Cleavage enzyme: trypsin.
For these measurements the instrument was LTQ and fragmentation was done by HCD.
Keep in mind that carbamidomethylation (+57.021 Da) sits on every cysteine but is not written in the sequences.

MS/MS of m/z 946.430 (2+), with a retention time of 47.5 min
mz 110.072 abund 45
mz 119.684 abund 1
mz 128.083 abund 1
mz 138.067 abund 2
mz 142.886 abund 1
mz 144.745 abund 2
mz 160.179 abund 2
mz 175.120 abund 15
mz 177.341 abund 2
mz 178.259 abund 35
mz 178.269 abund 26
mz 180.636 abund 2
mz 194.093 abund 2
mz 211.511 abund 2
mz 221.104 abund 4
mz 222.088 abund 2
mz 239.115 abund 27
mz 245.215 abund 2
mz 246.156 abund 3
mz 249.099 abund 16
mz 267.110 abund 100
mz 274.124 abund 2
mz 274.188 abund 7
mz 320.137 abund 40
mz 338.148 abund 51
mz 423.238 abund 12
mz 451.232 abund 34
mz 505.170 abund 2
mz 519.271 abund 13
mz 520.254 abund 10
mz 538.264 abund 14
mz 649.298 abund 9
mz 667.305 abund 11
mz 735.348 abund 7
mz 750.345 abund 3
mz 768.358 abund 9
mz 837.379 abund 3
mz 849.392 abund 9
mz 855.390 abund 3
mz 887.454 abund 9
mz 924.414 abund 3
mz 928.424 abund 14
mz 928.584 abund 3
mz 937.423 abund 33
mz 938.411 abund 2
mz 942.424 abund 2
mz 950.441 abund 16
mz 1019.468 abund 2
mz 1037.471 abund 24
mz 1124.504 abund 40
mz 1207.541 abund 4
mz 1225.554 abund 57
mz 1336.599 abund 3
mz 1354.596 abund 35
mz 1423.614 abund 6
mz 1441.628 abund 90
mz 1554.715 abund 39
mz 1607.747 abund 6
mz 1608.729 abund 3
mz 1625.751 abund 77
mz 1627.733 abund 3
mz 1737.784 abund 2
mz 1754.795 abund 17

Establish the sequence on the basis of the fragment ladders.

The precursor, m/z 946.430 with charge state 2+, has neutral mass 1890.845 Da.

y series, C-terminal end first, starting from the mass of water plus a proton (19.018):
y1 175.120: +156.102 = R
y2 246.156: +71.036 = A
y4 519.271: +273.115 = possibly C(+57.02) + L/I, or S + W
y6 735.348: +216.077 = possibly D + T, or E + S
y7 849.392: +114.044 = N
y8 950.441: +101.049 = T
y9 1037.471: +87.030 = S
y10 1124.504: +87.033 = S
y11 1225.554: +101.050 = T
y12 1354.596: +129.042 = E
y13 1441.628: +87.032 = S
y14 1554.715: +113.087 = L/I
y15 1625.751: +71.036 = A
y16 1754.795: +129.044 = E
Subtracting the last y ion from MH+: 137.06 = H

The b series is read from the N-terminus and starts from a proton (1.007):
b2 267.110: +266.103 = possibly E + H
b3 338.148: +71.038 = A
b4 451.232: +113.084 = L/I
b5 538.264: +87.032 = S
b6 667.305: +129.041 = E
b7 768.358: +101.053 = T
b8 855.390: +87.032 = S
b9 942.424: +87.034 = S

So far the sequence reads HEALSETSSTN(216.077 Da)(273.115 Da)AR, with masses in place of the unread parts. Leu and Ile weigh the same, so both are written L.

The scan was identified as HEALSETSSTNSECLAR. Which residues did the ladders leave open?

The gap of 216.077 is SE, calculated 216.075.
The gap of 273.115 is C[+57.0215]L, calculated 273.115.
Its calculated mass is 1890.838 Da, and the precursor gives 1890.845.

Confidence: 0.99
Matched peaks: {"175.12": "y1", "246.16": "y2", "519.27": "y4", "735.35": "y6", "849.39": "y7", "950.44": "y8", "1037.47": "y9", "1124.50": "y10", "1225.55": "y11", "1354.60": "y12", "1441.63": "y13", "1554.72": "y14", "1625.75": "y15", "1754.80": "y16", "267.11": "b2", "338.15": "b3", "451.23": "b4", "538.26": "b5", "667.31": "b6", "768.36": "b7", "855.39": "b8", "942.42": "b9", "1019.47": "y9-18", "1207.54": "y11-18", "1423.61": "y13-18", "1607.75": "y15-18", "1608.73": "y15-17", "249.10": "b2-18", "320.14": "b3-18", "520.25": "b5-18", "649.30": "b6-18", "750.35": "b7-18", "837.38": "b8-18", "924.41": "b9-18", "239.12": "a2", "423.24": "a4", "937.42": "p-18(2+)", "274.12": "int. CL", "110.07": "imm. H"}